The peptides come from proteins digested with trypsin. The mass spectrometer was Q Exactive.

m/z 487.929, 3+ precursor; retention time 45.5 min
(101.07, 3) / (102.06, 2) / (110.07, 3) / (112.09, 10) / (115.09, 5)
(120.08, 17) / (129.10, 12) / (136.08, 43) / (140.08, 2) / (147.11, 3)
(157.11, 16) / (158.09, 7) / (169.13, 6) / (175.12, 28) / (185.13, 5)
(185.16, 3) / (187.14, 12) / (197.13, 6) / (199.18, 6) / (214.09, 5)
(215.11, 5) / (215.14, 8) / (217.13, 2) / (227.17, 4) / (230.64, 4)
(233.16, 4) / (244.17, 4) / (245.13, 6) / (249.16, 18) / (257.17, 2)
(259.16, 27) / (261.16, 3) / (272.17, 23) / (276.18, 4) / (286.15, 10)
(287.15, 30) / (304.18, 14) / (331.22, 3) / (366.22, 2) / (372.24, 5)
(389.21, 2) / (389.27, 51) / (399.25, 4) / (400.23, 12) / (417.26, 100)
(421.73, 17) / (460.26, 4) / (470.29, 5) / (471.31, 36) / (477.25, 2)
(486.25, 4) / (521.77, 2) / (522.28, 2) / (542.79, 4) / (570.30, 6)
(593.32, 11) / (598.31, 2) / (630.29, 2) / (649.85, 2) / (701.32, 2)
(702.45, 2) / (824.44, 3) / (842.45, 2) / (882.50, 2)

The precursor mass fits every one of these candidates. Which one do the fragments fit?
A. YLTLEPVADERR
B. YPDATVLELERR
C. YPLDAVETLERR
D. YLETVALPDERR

Which one? A, YLTLEPVADERR. A count of matched b and y ions gives 10 for A, 5 for B, 5 for C and 6 for D.

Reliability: high, 99%
Peak identities: 136.08 [imm(Y)], 175.12 [y1], 249.16 [a2], 421.73 [y7++], 157.11 [y1-H2O], 593.32 [y10++], 112.09 [imm(R-NH3)], 158.09 [y1-NH3], 542.79 [y9++], 486.25 [y8++], 230.64 [y3++], 460.26 [y3], 824.44 [y7-H2O], 331.22 [y2], 477.25 [y8-H2O++], 649.85 [y11++], 842.45 [y7], 102.06 [imm(E)]